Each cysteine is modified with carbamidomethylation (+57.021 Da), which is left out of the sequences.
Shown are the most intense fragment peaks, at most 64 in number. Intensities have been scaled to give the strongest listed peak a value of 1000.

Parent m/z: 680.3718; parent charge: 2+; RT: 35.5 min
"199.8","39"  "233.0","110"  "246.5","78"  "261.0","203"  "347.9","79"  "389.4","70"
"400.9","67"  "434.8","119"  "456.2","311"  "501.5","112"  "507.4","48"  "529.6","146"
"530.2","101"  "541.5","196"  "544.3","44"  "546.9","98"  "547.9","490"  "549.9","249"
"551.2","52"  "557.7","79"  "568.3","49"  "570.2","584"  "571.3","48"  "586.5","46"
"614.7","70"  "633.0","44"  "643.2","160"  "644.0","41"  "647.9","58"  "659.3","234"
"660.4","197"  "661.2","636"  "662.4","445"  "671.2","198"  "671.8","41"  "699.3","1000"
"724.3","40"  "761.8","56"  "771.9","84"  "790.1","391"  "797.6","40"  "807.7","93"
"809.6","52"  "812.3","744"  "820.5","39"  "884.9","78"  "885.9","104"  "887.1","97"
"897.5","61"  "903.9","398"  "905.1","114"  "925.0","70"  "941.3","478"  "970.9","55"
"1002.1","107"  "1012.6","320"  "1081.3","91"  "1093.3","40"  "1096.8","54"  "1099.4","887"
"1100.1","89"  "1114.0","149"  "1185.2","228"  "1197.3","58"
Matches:
* FISAEIENPLAR, probability 99%
PTMs: none | Elemental formula: C61H98N16O19 | Precursor mass error: +7.1 ppm | Explained intensity: 60% | Bond coverage: 7 of 11 | Measured neutral mass: 1358.729 Da | Order not shown by the fragments: F1-I2, P9-R12
Labelled peaks:
"199.8","39"(unknown)  "233.0","110"(a2)  "246.5","78"(unknown)  "261.0","203"(b2)  "347.9","79"(b3)  "389.4","70"(unknown)
"400.9","67"(b4-18)  "434.8","119"(unknown)  "456.2","311"(y4)  "501.5","112"(unknown)  "507.4","48"(unknown)  "529.6","146"(unknown)
"530.2","101"(b5-18)  "541.5","196"(unknown)  "544.3","44"(unknown)  "546.9","98"(unknown)  "547.9","490"(b5)  "549.9","249"(unknown)
"551.2","52"(unknown)  "557.7","79"(unknown)  "568.3","49"(unknown)  "570.2","584"(y5)  "571.3","48"(y5 M+1)  "586.5","46"(unknown)
"614.7","70"(unknown)  "633.0","44"(unknown)  "643.2","160"(b6-18)  "644.0","41"(b6-18 M+1)  "647.9","58"(unknown)  "659.3","234"(unknown)
"660.4","197"(unknown)  "661.2","636"(b6)  "662.4","445"(unknown)  "671.2","198"(precursor-18^2+)  "671.8","41"(unknown)  "699.3","1000"(y6)
"724.3","40"(unknown)  "761.8","56"(unknown)  "771.9","84"(unknown)  "790.1","391"(b7)  "797.6","40"(unknown)  "807.7","93"(unknown)
"809.6","52"(unknown)  "812.3","744"(y7)  "820.5","39"(unknown)  "884.9","78"(unknown)  "885.9","104"(unknown)  "887.1","97"(unknown)
"897.5","61"(unknown)  "903.9","398"(unknown)  "905.1","114"(unknown)  "925.0","70"(unknown)  "941.3","478"(y8)  "970.9","55"(unknown)
"1002.1","107"(unknown)  "1012.6","320"(y9)  "1081.3","91"(y10-18)  "1093.3","40"(unknown)  "1096.8","54"(unknown)  "1099.4","887"(y10)
"1100.1","89"(unknown)  "1114.0","149"(unknown)  "1185.2","228"(unknown)  "1197.3","58"(unknown)

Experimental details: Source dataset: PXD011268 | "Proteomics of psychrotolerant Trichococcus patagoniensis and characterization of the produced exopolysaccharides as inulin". This one is from Trichococcus patagoniensis. Sample conditions: strain: DSM 18806T; material: cells; treatment: growth at 0 °C; extract: French press lysate, in-gel tryptic digest; fraction: gel slice a. The proteins were cleaved with trypsin. Acquisition: CID on LTQ Orbitrap. Low-resolution MS/MS; allow 0.5 m/z on fragment masses.